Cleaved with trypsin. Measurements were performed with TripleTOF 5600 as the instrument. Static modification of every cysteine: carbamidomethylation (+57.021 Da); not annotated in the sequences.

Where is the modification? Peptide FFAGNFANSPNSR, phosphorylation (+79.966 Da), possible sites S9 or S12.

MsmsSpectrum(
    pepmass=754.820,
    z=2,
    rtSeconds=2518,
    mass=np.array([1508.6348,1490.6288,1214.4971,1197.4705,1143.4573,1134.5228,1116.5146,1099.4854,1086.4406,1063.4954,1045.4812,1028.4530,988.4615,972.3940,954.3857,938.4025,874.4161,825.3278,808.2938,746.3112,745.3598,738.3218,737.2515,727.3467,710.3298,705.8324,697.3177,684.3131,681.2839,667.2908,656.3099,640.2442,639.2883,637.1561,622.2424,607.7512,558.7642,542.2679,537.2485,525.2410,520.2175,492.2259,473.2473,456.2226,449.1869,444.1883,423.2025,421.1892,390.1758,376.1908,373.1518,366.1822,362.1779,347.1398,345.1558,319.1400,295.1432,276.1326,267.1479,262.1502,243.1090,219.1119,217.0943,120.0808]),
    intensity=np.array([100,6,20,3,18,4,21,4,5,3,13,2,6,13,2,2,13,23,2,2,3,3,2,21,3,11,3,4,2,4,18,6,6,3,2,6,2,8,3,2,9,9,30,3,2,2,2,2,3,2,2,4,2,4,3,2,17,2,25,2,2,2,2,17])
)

S9 fits y2 at 262.1502, y3 at 376.1908 and y4 at 473.2473; the alternative, S12, fails to. The location is S9: FFAGNFANS[Phospho]PNSR.

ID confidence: confident
Peak assignments: {"120.0808": "imm(F)", "219.1119": "int FA", "243.1090": "int AGN", "262.1502": "y2", "267.1479": "a2", "276.1326": "int FAG", "295.1432": "b2", "319.1400": "int GNF", "366.1822": "b3", "376.1908": "y3", "390.1758": "int FAGN", "423.2025": "b4", "456.2226": "y4-NH3", "473.2473": "y4", "520.2175": "b5-NH3", "537.2485": "b5", "542.2679": "y5-H3PO4", "558.7642": "y11-H3PO4(2+)", "607.7512": "y11(2+)", "622.2424": "y5-H2O", "640.2442": "y5", "656.3099": "y6-H3PO4", "667.2908": "b6-NH3", "681.2839": "y12(2+)", "684.3131": "b6", "705.8324": "parent-H3PO4(2+)", "727.3467": "y7-H3PO4", "737.2515": "y6-NH3", "738.3218": "b7-NH3", "746.3112": "parent-NH3(2+)", "808.2938": "y7-NH3", "825.3278": "y7", "874.4161": "y8-H3PO4", "954.3857": "y8-H2O", "972.3940": "y8", "988.4615": "y9-H3PO4", "1045.4812": "y10-H3PO4", "1086.4406": "y9", "1116.5146": "y11-H3PO4", "1143.4573": "y10", "1197.4705": "y11-NH3", "1214.4971": "y11", "1508.6348": "parent"}